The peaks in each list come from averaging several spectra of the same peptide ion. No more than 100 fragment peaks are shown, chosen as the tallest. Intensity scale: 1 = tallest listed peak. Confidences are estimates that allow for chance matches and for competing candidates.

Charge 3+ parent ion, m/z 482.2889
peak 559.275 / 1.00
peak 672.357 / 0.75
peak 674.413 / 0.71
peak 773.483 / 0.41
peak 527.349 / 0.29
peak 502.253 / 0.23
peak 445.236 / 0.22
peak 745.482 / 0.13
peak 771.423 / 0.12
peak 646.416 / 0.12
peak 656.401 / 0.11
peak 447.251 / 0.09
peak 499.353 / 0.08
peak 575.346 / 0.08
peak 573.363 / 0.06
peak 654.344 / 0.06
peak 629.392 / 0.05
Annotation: 445.236 = y5; 502.253 = y6; 559.275 = y7; 672.357 = y8; 771.423 = y9; 527.349 = b5; 674.413 = b6; 773.483 = b7; 654.344 = y8-18; 656.401 = b6-18; 499.353 = a5; 646.416 = a6; 745.482 = a7; 447.251 = internal TVVF
Possible identities:
1. KVTVVFVLGGPGSGK [90%]
Modified residues: none; Calculated monoisotopic mass: 1443.8449 Da; Order taken from the database: K1-V5, P11-K15

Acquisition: organism=Zea mays. The experiment used CID for fragmentation.